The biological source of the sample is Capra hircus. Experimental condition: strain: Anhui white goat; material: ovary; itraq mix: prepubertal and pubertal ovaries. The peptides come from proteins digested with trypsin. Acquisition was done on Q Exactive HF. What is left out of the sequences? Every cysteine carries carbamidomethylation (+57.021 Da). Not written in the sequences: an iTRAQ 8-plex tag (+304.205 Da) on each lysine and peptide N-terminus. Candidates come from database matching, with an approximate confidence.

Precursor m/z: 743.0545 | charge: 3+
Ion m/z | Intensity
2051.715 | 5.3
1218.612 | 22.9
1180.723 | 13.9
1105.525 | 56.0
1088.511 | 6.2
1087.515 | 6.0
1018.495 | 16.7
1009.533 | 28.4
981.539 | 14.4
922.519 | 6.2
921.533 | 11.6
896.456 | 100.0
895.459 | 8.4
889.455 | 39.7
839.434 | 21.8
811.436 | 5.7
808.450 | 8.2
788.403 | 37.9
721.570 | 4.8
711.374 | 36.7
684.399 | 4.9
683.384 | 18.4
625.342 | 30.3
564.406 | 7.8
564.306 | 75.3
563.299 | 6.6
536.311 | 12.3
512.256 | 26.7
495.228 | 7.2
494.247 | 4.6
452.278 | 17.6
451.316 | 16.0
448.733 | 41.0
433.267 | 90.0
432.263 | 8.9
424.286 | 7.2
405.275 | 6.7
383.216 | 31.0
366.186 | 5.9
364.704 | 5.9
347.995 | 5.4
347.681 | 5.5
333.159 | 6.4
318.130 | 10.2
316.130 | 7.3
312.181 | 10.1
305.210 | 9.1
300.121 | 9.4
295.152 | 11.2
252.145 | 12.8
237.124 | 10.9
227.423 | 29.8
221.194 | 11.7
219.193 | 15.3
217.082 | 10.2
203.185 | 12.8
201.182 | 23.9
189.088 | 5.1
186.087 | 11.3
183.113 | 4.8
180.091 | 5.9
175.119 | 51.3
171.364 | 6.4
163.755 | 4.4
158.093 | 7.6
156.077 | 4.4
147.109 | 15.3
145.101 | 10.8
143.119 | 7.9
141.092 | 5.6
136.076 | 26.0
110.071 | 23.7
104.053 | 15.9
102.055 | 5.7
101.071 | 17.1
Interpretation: QMFQGLLSETYLEAHR - 0.99
Molecular formula: C92[13C]7H155N26[15N]O29S
Share of listed intensity explained: 70%
Backbone bonds with an ion: 15 of 15
Protein's organism: Capra hircus
Stretches of unproven order: none
Annotation:
b5	896.456
b1	433.267
b2	564.306
y9	1105.525
y1	175.119
y7	889.455
y6	788.403
b3	711.374
y3	383.216
y5	625.342
b6	1009.533
y4	512.256
Y immonium	136.076
H immonium	110.071
y10	1218.612
b4	839.434
a3	683.384
Q immonium	101.071
y8	1018.495
M immonium	104.053
a2	536.311
internal-QG	186.087
y2-17	295.152
internal-SE	217.082
internal-SET	318.130
y2	312.181
internal-SET-18	300.121
intact tag	305.210
y1-17	158.093
y4-17	495.228
a1	405.275
y9-17	1088.511
y9-18	1087.515
y3-17	366.186
a4	811.436
E immonium	102.055
internal-SE-28	189.088
y4-18	494.247